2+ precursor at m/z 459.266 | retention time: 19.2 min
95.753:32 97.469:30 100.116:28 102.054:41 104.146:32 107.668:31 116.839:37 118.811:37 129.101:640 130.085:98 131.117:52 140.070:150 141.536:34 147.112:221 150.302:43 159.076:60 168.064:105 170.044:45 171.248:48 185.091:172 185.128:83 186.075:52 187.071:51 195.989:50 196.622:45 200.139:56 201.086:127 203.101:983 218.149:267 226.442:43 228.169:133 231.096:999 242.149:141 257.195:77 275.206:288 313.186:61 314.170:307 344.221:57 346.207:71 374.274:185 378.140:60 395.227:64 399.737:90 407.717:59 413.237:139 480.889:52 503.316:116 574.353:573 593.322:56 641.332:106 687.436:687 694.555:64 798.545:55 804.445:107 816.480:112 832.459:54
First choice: TEIAEVKK
Est. probability: 0.99
Formula: C40H72N10O14
Calculated monoisotopic mass: 916.5229 Da
Matched intensity: 71%
Bond coverage: 7 of 7
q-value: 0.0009
Protein: Hypothetical lipoprotein (Fjoh_0820, A5FLS2)
Location: 417-424
Species: Flavobacterium johnsoniae
Peptide ends: one end was not made by the enzyme
Residues whose order the peaks leave open: none
Annotated peaks: y1 (147.11) | y2 (275.21) | y3 (374.27) | y4 (503.32) | y5 (574.35) | y6 (687.44) | y6 2+ (344.22) | y7 (816.48) | b2 (231.10) | y1-H2O (129.10) | y1-NH3 (130.09) | y2-H2O (257.20) | y7-H2O 2+ (399.74) | a2 (203.10) | internal IA (185.13) | internal AE (201.09) | internal VK (228.17) | internal EIA (314.17) | internal IAEV (413.24) | immonium E (102.05)

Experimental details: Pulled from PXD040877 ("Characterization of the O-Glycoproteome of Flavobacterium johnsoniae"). Organism of origin: Flavobacterium johnsoniae UW101. Sample conditions: strain: UW101; material: soluble fraction; extract: SDS-PAGE gel bands, trypsin digest. Cleavage enzyme: trypsin. The instrument in this experiment was Orbitrap Fusion Lumos.